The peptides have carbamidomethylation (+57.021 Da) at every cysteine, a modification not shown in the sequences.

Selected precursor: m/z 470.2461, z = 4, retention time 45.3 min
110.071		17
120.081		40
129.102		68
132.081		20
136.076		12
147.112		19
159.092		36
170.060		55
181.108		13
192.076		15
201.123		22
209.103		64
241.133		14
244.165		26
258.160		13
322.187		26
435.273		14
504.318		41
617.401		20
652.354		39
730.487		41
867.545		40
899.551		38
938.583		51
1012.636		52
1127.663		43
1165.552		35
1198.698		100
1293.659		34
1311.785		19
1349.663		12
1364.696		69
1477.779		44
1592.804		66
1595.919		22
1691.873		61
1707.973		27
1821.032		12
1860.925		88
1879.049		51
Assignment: WVDIAKECERYLAPK - confident
PTMs: only the fixed ones; Calculated monoisotopic mass: 1876.9506 Da; Precursor error: +2.5 ppm; Intensity explained: 30%; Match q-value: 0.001; Order not fixed by the main ion series: K6-A13
Fragment annotation: 1364.696 y11; 129.102 y1-H2O; 1592.804 y13; 1691.873 y14; 1477.779 y12; 159.092 Imm-W; 1293.659 y10; 244.165 y2; 147.112 y1; 258.160 a2; 136.076 Imm-Y

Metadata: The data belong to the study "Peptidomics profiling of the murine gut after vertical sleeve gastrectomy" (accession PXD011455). Organism: Mus musculus. Sample conditions: extract: 80% acetonitrile supernatant, HLB solid phase extraction, reduced and alkylated peptides. Enzyme field: none; sample not digested. MS/MS acquired on Q Exactive.